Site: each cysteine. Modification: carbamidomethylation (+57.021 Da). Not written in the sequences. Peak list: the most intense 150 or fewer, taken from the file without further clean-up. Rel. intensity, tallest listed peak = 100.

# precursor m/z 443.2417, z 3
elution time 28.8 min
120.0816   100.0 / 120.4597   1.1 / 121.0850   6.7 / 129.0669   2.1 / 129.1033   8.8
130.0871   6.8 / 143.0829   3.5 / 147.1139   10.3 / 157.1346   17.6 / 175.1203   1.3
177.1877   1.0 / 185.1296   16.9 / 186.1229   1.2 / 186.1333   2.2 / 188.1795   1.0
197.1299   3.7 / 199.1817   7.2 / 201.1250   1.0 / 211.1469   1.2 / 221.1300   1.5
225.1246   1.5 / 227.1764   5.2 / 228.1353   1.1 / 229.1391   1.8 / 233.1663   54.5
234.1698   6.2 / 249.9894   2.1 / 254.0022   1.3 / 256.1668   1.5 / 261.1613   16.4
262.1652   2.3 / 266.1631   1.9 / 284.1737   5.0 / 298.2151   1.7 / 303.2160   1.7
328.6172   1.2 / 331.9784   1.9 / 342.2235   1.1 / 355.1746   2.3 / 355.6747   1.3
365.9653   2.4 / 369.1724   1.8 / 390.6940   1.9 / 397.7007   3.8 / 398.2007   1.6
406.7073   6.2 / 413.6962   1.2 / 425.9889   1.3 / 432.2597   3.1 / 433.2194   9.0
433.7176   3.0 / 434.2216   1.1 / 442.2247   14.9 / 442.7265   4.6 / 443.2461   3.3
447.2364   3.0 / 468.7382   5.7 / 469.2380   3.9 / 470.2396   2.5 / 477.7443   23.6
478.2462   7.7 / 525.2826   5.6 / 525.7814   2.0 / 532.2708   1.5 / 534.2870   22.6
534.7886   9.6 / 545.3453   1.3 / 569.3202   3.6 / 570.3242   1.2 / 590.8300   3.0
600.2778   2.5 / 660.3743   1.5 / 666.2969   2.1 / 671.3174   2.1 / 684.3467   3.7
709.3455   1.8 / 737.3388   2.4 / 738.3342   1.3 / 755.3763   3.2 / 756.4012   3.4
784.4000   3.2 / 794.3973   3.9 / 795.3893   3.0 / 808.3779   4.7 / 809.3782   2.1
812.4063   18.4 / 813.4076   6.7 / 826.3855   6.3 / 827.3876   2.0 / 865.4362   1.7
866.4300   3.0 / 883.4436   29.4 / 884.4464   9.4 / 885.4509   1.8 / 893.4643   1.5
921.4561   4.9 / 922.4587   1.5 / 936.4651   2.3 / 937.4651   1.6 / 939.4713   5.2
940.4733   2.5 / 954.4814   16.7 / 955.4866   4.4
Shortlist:
1) FLLAAGADREHK, probability 99%
Modifications: none
Calculated monoisotopic mass: 1326.7044 Da
Precursor mass error: -0.9 ppm
Share of listed intensity explained: 79%
Bond coverage: 9 of 11
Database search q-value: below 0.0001
Precursor neutral mass: 1326.703 Da
Order taken from the database: G6-A7, R9-E10
Marked peaks: immonium F at 120.0816; a2 at 233.1663; y8 at 883.4436; y9++ at 477.7443; y10++ at 534.2870; y7 at 812.4063; internal LA-CO at 157.1346; internal LA at 185.1296; y9 at 954.4814; b2 at 261.1613; y1 at 147.1139; y10++ M+1 at 534.7886; y8 M+1 at 884.4464; y8-H2O++ at 433.2194; y1-H2O at 129.1033; y9++ M+1 at 478.2462; internal LL-CO at 199.1817; y1-NH3 at 130.0871; y7 M+1 at 813.4076; immonium F M+1 at 121.0850; a2 M+1 at 234.1698; y7++ at 406.7073; y9-H2O++ at 468.7382; y10-H2O++ at 525.2826; internal LL at 227.1764; y2 at 284.1737; y9 M+1 at 955.4866; y7-H2O at 794.3973; y9-H2O++ M+1 at 469.2380; y7-H2O++ at 397.7007; y5 at 684.3467; y4 at 569.3202; internal AA at 143.0829; precursor+++ at 443.2461; y8-H2O++ M+1 at 433.7176; y11++ at 590.8300; b2 M+1 at 262.1652; y9-H2O at 936.4651; internal LA M+1 at 186.1333; internal AG at 129.0669; y10-H2O++ M+1 at 525.7814; y2-H2O at 266.1631; y8 M+2 at 885.4509; y8-H2O at 865.4362; internal LLA at 298.2151; y9-H2O M+1 at 937.4651; y7-H2O++ M+1 at 398.2007; internal LAA at 256.1668; y4 M+1 at 570.3242; y8-H2O++ M+2 at 434.2216

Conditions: In terms of species, the sample is from Trichoplusia ni. Experimental condition: strain: High Five cells; material: purified recombinant human UBR4/KCMF1/CALM1 complex with copurified insect proteins; extract: HisTrap affinity and size-exclusion purification. The proteins were cleaved with trypsin. Tandem mass spectra were obtained on Orbitrap Exploris 480 by means of HCD fragmentation.